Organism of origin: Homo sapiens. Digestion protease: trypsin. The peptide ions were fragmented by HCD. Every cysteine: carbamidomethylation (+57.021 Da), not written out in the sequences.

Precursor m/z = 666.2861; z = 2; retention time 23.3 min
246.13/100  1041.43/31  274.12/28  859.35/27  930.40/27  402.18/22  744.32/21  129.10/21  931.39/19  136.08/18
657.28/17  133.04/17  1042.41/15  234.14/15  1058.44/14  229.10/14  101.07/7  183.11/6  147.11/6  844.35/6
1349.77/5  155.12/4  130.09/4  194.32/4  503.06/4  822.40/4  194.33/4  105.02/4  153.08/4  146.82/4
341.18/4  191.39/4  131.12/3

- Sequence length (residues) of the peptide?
  Peptide length = 11 residues.

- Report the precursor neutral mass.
  Neutral mass: 1330.558 Da; formula: (m/z − 1.00728) × 2.

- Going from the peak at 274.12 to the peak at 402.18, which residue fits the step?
  The difference is 128.06, which corresponds to glutamine (Q), residue mass 128.06.

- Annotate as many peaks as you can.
  147.11  y1
234.14  y2
657.28  y5
744.32  y6
859.35  y7
930.40  y8
1058.44  y9
274.12  b2
402.18  b3
129.10  y1-H2O
130.09  y1-NH3
1041.43  y9-NH3
133.04  a1
246.13  a2
101.07  imm Q
136.08  imm Y

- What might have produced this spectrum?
  CLQAN[Deamidated]SYMESK [99%]

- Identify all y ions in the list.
  y1, y2, y5, y6, y7, y8 and y9.

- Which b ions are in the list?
  b2 and b3.